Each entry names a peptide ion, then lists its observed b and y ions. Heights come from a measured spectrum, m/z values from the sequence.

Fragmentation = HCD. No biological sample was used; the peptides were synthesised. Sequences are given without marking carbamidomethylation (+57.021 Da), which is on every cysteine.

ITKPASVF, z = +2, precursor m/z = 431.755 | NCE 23
166.086 999 y1
215.139 211 b2
265.155 91 y2
299.682 18 b6^2+
343.234 16 b3
349.216 81 b7^2+
511.324 39 b5
520.277 120 y5
598.356 254 b6
648.372 491 y6
697.424 695 b7
749.419 692 y7

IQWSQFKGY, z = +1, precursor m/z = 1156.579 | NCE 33
242.150 999 b2
367.198 513 y3
428.229 400 b3
514.266 357 y4
515.261 275 b4
642.325 123 y5
643.320 190 b5
729.357 275 y6
790.388 249 b6
915.436 257 y7
918.483 69 b7
975.505 256 b8
1043.495 45 y8

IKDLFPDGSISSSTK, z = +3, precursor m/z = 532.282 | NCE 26
147.113 26 y1
242.186 50 b2
248.160 38 y2
255.132 25 y5^2+
309.186 18 b5^2+
311.674 87 y6^2+
335.193 47 y3
355.190 24 y7^2+
357.213 55 b3
357.713 16 b6^2+
383.701 11 y8^2+
415.226 50 b7^2+
422.225 165 y4
443.737 16 b8^2+
470.297 66 b4
487.253 42 b9^2+
489.741 999 y10^2+
509.257 998 y5
563.275 112 y11^2+
587.311 5 b11^2+
617.366 399 b5
622.341 350 y6
709.373 105 y7
741.378 132 y14^2+
766.394 284 y8
829.445 46 b7
881.421 213 y9
886.467 45 b8
973.499 140 b9
978.474 132 y10
1086.583 5 b10

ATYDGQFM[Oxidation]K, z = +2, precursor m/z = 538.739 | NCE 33
147.113 164 y1
173.092 587 b2
294.148 405 y2
371.165 10 y6^2+
441.217 449 y3
451.182 27 b4
452.697 100 y7^2+
503.221 27 y8^2+
508.204 9 b5
569.275 51 y4
626.297 812 y5
636.262 7 b6
741.324 999 y6
904.387 526 y7
1005.435 49 y8

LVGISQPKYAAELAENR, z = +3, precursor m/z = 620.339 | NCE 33
175.119 40 y1
213.160 252 b2
245.124 5 y4^2+
270.181 146 b3
289.162 115 y2
383.265 7 b4
418.204 53 y3
489.242 161 y4
582.804 43 y10^2+
602.326 161 y5
631.330 360 y11^2+
731.368 116 y6
738.876 194 y13^2+
795.418 46 y14^2+
802.405 194 y7
823.928 999 y15^2+
873.442 366 y8
873.463 366 y16^2+
1036.506 310 y9
1164.601 63 y10
1257.684 11 b12
1261.654 444 y11
1476.744 10 y13

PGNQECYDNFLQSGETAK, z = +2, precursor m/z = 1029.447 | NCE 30
147.113 242 y1
155.081 146 b2
218.150 261 y2
269.124 463 b3
319.198 448 y3
397.183 479 b4
448.240 99 y4
505.262 489 y5
526.226 504 b5
592.294 999 y6
686.256 170 b6
720.352 605 y7
833.436 466 y8
849.320 144 b7
964.346 389 b8
980.505 267 y9
1078.389 150 b9
1094.548 460 y10
1209.575 412 y11
1225.458 201 b10
1338.542 172 b11
1372.638 343 y12
1466.600 89 b12
1532.669 479 y13
1553.633 31 b13
1661.711 241 y14
1789.770 34 y15

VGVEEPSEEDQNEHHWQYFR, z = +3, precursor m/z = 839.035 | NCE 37
157.097 673 b2
175.119 341 y1
256.166 301 b3
322.187 233 y2
385.208 114 b4
468.727 41 y6^2+
485.251 419 y3
514.251 41 b5
537.257 101 y7^2+
601.778 37 y8^2+
613.309 443 y4
658.800 65 y9^2+
722.829 94 y10^2+
780.342 149 y11^2+
799.389 986 y5
844.864 97 y12^2+
909.385 97 y13^2+
936.448 999 y6
952.901 204 y14^2+
1001.427 523 y15^2+
1073.506 483 y7
1202.549 190 y8
1316.592 173 y9
1444.651 96 y10
1559.677 44 y11

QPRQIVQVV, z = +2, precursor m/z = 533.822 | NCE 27
118.086 150 y1
217.155 433 y2
312.185 26 b5^2+
345.213 99 y3
361.719 136 b6^2+
425.748 761 b7^2+
475.283 287 b8^2+
510.278 31 b4
623.362 148 b5
722.431 563 b6
850.489 999 b7
949.558 119 b8

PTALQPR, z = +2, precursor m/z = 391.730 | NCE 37
175.119 510 y1
199.108 144 b2
270.145 31 b3
272.172 465 y2
343.203 122 y6^2+
400.230 135 y3
513.314 274 y4
584.352 748 y5
685.399 999 y6

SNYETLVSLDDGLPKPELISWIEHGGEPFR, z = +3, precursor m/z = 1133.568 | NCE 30
175.119 227 y1
202.082 755 b2
365.146 437 b3
419.240 324 y3
494.188 157 b4
595.236 300 b5
657.815 135 y11^2+
662.326 328 y6
708.320 370 b6
799.385 299 y7
807.388 270 b7
883.947 455 y15^2+
928.427 225 y8
986.499 152 b18^2+
996.521 999 y17^2+
1041.511 225 y9
1081.573 338 y19^2+
1196.600 250 y21^2+
1253.142 272 y22^2+
1296.658 862 y23^2+
1314.623 300 y11
1346.193 338 y24^2+
1402.734 317 y25^2+
1453.258 200 y26^2+
1490.732 145 b27^2+
1766.886 194 y15

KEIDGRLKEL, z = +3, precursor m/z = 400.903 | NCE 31
132.102 426 y1
258.145 66 b2
261.145 32 y2
350.193 75 b6^2+
358.227 500 y6^2+
371.229 51 b3
406.735 208 b7^2+
415.740 77 y7^2+
470.782 98 b8^2+
472.282 100 y8^2+
486.256 98 b4
535.304 58 b9^2+
536.803 117 y9^2+
699.378 150 b6
715.446 266 y6
812.462 560 b7
830.473 999 y7
943.557 47 y8

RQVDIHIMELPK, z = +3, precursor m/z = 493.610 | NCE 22
147.113 17 y1
244.166 108 y2
357.250 37 y3
375.206 281 b6^2+
431.748 94 b7^2+
434.241 153 y7^2+
490.784 999 y8^2+
497.269 19 b8^2+
499.262 687 b4
561.790 232 b9^2+
612.346 128 b5
617.333 149 y5
618.332 227 b10^2+
730.417 191 y6
749.405 38 b6
867.476 14 y7

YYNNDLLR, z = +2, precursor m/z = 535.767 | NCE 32
175.119 112 y1
288.203 59 y2
327.134 79 b2
372.704 3 y6^2+
401.287 142 y3
441.177 16 b3
454.235 15 y7^2+
516.314 80 y4
630.357 182 y5
670.247 2 b5
744.400 999 y6
907.463 309 y7